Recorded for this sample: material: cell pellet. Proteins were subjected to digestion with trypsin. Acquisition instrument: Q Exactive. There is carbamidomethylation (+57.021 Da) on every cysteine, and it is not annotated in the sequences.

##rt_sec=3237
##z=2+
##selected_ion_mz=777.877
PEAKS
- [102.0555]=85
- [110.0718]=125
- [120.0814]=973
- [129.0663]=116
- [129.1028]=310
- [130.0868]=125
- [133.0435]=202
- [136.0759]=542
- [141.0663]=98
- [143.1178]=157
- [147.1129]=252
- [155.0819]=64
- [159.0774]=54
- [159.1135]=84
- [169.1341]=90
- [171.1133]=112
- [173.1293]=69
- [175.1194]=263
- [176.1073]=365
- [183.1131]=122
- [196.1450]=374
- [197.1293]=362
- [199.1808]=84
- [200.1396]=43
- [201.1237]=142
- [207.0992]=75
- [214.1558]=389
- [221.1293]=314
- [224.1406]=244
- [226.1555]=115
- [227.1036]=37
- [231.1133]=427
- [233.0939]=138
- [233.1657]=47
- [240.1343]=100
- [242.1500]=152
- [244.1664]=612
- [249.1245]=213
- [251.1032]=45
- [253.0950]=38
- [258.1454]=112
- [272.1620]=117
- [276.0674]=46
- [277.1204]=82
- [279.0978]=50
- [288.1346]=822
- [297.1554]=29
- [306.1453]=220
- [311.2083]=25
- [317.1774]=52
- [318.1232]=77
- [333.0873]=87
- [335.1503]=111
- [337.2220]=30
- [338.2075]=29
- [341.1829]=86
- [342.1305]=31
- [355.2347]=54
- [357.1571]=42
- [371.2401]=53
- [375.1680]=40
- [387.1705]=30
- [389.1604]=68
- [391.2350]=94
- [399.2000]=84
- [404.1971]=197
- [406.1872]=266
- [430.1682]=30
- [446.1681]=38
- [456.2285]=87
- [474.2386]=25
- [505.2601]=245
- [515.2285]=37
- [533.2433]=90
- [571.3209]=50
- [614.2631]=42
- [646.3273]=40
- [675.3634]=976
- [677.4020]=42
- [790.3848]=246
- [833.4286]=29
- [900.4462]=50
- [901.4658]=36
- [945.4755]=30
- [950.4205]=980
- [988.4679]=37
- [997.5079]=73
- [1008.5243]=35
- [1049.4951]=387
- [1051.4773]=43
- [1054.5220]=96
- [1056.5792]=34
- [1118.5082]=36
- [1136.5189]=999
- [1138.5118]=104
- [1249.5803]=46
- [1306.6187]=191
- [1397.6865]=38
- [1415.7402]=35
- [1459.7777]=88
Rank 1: FTGLSVCDGLVACR, probability 99%
Elemental formula: C65H107N19O21S2
Calculated monoisotopic mass: 1553.7330 Da
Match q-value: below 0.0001
Protein match: Phosphoenolpyruvate-protein phosphotransferase (HMPREF9195_00301, A0AA87NU77)
Residues: 4-17
Precursor neutral mass: 1553.739 Da
Labelled peaks:
F immonium 120.0814
C(cam) immonium 133.0435
TG-H2O internal 141.0663
GL-CO internal 143.1178
TG internal 159.0774
GL internal 171.1133
LS-CO internal 173.1293
y1 175.1194
LS-H2O internal 183.1131
LS internal 201.1237
a2 221.1293
b2-H2O 231.1133
GLS-H2O internal 240.1343
b2 249.1245
GLS internal 258.1454
TGL internal 272.1620
CD internal 276.0674
b3-H2O 288.1346
b3 306.1453
y2-NH3 318.1232
CDG internal 333.0873
y2 335.1503
y3-NH3 389.1604
y3 406.1872
CDGL internal 446.1681
y4 505.2601
y6 675.3634
y7 790.3848
y8 950.4205
y9 1049.4951
y10-H2O 1118.5082
y10 1136.5189
y12 1306.6187